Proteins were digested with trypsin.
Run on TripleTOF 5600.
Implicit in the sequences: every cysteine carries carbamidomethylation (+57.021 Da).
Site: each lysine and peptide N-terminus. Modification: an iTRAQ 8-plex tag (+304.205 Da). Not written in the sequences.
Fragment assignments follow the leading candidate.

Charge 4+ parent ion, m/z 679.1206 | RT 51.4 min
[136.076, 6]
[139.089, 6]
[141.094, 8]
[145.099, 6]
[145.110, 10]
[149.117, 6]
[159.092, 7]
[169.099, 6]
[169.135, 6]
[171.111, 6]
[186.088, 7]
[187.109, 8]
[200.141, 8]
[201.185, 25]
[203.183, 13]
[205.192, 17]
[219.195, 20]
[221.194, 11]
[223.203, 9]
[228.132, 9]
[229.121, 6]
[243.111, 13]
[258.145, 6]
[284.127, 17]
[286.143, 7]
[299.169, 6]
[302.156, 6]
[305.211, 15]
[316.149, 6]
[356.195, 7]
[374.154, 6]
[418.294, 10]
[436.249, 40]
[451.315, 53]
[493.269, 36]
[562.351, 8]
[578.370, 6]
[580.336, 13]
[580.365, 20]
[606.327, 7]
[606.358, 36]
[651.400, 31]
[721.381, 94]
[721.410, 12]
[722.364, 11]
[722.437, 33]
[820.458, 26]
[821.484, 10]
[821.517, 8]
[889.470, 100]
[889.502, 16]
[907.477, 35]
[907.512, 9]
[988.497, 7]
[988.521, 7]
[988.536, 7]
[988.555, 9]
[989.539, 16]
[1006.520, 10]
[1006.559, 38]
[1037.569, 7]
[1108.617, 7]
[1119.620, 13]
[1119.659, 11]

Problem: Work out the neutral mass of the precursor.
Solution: Computed: 2712.453 Da. Method: (m/z − 1.00728) × 4.

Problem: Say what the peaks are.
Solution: y1 (451.315), y2 (580.365), y3 (651.400), y4 (722.437), y5 (821.517), y7 (1037.569), y8 (1108.617), b1 (436.249), b2 (493.269), b3 (606.358), b4 (721.381), b5 (820.458), b6 (907.477), b7 (1006.559), b8 (1119.620), y2-H2O (562.351), b6-H2O (889.470), b7-H2O (988.536), a3 (578.370), int(VS-H2O) (169.099), int(GI) (171.111), int(AN) (186.088), int(VS) (187.109), int(NI-CO) (200.141), int(NI) (228.132), int(ANI) (299.169), int(SEV) (316.149), int(GANI) (356.195), intact tag (305.211)

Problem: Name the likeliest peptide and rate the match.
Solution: MGIDVSVLMGANIASEVAAEK 99%

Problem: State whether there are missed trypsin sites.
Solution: The peptide contains none.

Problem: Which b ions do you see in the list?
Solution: b1, b2, b3, b4, b5, b6, b7 and b8.

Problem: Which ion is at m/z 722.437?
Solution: The peak at m/z 722.437 comes from y4, that is, the last 4 residues (AAEK), charge 1+.